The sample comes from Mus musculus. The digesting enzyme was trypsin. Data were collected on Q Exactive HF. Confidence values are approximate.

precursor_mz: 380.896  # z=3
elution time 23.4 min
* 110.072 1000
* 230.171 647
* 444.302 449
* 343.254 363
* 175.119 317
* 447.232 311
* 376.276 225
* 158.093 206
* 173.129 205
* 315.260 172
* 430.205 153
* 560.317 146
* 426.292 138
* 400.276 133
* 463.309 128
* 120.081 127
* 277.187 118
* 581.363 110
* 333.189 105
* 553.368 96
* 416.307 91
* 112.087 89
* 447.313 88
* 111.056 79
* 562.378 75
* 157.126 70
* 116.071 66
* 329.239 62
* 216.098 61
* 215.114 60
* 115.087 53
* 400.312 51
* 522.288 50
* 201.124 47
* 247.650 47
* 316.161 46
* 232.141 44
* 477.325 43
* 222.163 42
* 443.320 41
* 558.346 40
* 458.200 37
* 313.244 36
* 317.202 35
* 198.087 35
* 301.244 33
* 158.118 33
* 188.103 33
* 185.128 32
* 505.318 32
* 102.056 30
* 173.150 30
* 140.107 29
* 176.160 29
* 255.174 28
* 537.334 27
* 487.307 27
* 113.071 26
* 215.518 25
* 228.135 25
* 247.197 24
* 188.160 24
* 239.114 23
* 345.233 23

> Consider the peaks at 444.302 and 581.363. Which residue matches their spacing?
The separation is 137.061, consistent with histidine (H) at residue mass 137.059.

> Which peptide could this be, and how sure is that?
1. [TMT6plex]-LTHINTGR | 99%

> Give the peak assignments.
110.072  immonium H
230.171  cleaved tag
444.302  b2
343.254  b1
175.119  y1
447.232  y4
158.093  y1-NH3
315.260  a1
430.205  y4-NH3
560.317  y5
426.292  b2-H2O
581.363  b3
333.189  y3
553.368  a3
416.307  a2
112.087  immonium R-NH3
216.098  internal NT
215.114  y2-NH3
316.161  y3-NH3
232.141  y2
198.087  internal NT-H2O
188.103  internal NT-CO
228.135  internal IN
239.114  internal TH